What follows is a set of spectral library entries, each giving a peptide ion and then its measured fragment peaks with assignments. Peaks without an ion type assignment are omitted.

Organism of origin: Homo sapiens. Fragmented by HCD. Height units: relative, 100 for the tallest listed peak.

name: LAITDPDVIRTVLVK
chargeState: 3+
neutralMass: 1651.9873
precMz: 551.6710
moz: [129.103, 130.086, 147.113, 157.134, 173.129, 185.129, 185.164, 187.144, 189.087, 197.129, 201.123, 213.087, 213.159, 215.139, 217.082, 246.182, 298.213, 312.155, 330.166, 359.265, 464.322, 570.361, 627.877, 678.398, 734.942, 761.944, 770.458, 828.560, 1139.718, 1254.729]
height: [20, 19, 41, 57, 4, 48, 9, 12, 2, 2, 5, 6, 3, 10, 5, 14, 2, 6, 2, 6, 9, 100, 18, 50, 35, 2, 18, 5, 15, 5]
assignment: ["y1-H2O", "y1-NH3", "y1", "a2", "internal TV-CO", "b2", "internal VI-CO", "internal IT-CO", "internal TD-CO", "internal IT-H2O", "internal TV", "internal DP", "internal VI", "internal IT", "internal TD", "y2", "b3", "internal PDV", "internal ITD", "y3", "y8²⁺", "y10²⁺", "y11²⁺", "y12²⁺", "y13²⁺", "y14-NH3²⁺", "y14²⁺", "y7", "y10", "y11"]
Assignment confidence: very high

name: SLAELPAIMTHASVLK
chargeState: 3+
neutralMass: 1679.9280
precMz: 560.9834
moz: [102.055, 110.072, 129.102, 130.086, 141.102, 147.113, 169.097, 173.092, 173.129, 183.113, 183.150, 185.165, 201.088, 201.124, 211.144, 213.160, 215.140, 260.196, 272.160, 282.180, 314.171, 575.322, 584.333, 640.865, 654.398, 755.442, 886.479, 999.558, 1000.557, 1070.596, 1167.652, 1168.648]
height: [7, 15, 18, 13, 7, 21, 18, 8, 100, 3, 8, 40, 26, 38, 10, 27, 10, 7, 9, 10, 6, 3, 42, 10, 3, 9, 15, 5, 6, 6, 12, 13]
assignment: ["imm. E", "imm. H", "y1-H2O", "y1-NH3", "internal PA-CO", "y1", "internal PA", "internal AE-CO", "a2", "b2-H2O", "internal LP-CO", "internal VL-CO", "internal AE", "b2", "internal LP", "internal VL", "y4-NH3²⁺", "y2", "b3", "internal LPA", "internal LAE", "y11-H2O²⁺", "y11²⁺", "y12²⁺", "y6", "y7", "y8", "y9", "y9 13C", "y10", "y11", "y11 13C"]
Assignment confidence: very high

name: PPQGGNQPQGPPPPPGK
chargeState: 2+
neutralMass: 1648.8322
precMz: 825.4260
moz: [101.072, 127.087, 129.103, 147.113, 155.082, 195.114, 226.119, 283.142, 283.178, 301.188, 323.172, 380.194, 380.231, 398.241, 495.293, 592.344, 679.315, 689.399, 746.421, 776.898, 816.416, 904.431, 944.425, 961.448, 971.532, 1058.504, 1155.555, 1252.607, 1327.675]
height: [10, 12, 28, 11, 11, 19, 12, 11, 8, 27, 17, 23, 21, 94, 91, 60, 40, 32, 31, 47, 22, 19, 12, 100, 46, 26, 29, 8, 12]
assignment: ["imm. Q", "internal GP-CO", "y1-H2O", "y1", "internal GP", "b2", "internal PQ", "internal PQG", "y3-H2O", "y3", "b3", "b4", "y4-H2O", "y4", "y5", "y6", "b7", "y7", "y8", "y16²⁺", "precursor-H2O²⁺", "b9", "b10-NH3", "b10", "y10", "b11", "b12", "b13", "y14"]
Assignment confidence: very high

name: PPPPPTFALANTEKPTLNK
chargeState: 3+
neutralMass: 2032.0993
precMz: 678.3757
moz: [120.080, 129.102, 130.086, 147.113, 167.118, 195.112, 199.107, 216.097, 244.129, 261.155, 294.180, 312.191, 357.212, 374.239, 417.213, 426.234, 465.765, 514.263, 522.787, 540.280, 554.329, 555.311, 569.305, 572.339, 581.320, 581.654, 587.317, 611.317, 627.349, 637.333, 700.434, 734.386, 777.431, 805.423, 822.949, 823.452, 829.477, 862.966, 871.477, 918.507, 920.002, 930.522, 1027.542, 1044.567, 1098.580, 1115.604, 1228.687]
height: [33, 67, 18, 23, 28, 43, 12, 12, 16, 30, 10, 8, 16, 12, 8, 11, 10, 11, 8, 9, 13, 15, 13, 100, 13, 18, 20, 25, 11, 8, 24, 27, 8, 52, 11, 13, 15, 9, 38, 14, 23, 16, 9, 24, 8, 25, 8]
assignment: ["imm. F", "y1-H2O", "y1-NH3", "y1", "a2", "b2", "internal PT", "internal NT", "y2-NH3", "y2", "internal PTL-H2O", "internal PTL", "y3-NH3", "y3", "internal PTFA", "internal PTLN", "y8²⁺", "internal PPTFA", "y9²⁺", "internal PPPTF", "y5-H2O", "y5-NH3", "b6-H2O", "y5", "y16³⁺", "y16³⁺ 13C", "b6", "internal PPPTFA", "internal PPTFAL", "internal PPPPTF", "y6", "b7", "a8", "b8", "y15²⁺", "y15²⁺ 13C", "y7", "y16-NH3²⁺", "y16²⁺", "b9", "y17²⁺", "y8", "y9-NH3", "y9", "y10-NH3", "y10", "y11"]
Assignment confidence: very high

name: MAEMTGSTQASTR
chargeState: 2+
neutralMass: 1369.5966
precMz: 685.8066
moz: [173.092, 175.090, 175.118, 201.087, 203.085, 215.084, 233.096, 243.079, 261.090, 276.165, 304.131, 332.128, 363.199, 433.173, 434.235, 435.170, 445.719, 454.723, 463.167, 511.242, 520.245, 546.205, 562.297, 564.218, 611.280, 663.343, 676.804, 750.372, 790.374, 807.395, 890.425, 908.444, 1021.471, 1039.484, 1150.512, 1168.522, 1239.573]
height: [2, 28, 6, 11, 47, 2, 9, 2, 5, 4, 6, 78, 14, 4, 14, 2, 1, 4, 7, 7, 2, 4, 12, 2, 4, 19, 4, 22, 2, 100, 6, 99, 6, 45, 5, 22, 8]
assignment: ["internal AE-CO", "a2", "y1", "internal AE", "b2", "internal MT-H2O", "internal MT", "internal EM-H2O", "internal EM", "y2", "a3", "b3", "y3", "internal AEMT", "y4", "a4", "y9-H2O²⁺", "y9²⁺", "b4", "y10-H2O²⁺", "y10²⁺", "b5-H2O", "y5", "b5", "y12-H2O²⁺", "y6", "precursor-H2O²⁺", "y7", "y8-NH3", "y8", "y9-H2O", "y9", "y10-H2O", "y10", "y11-H2O", "y11", "y12"]
Assignment confidence: very high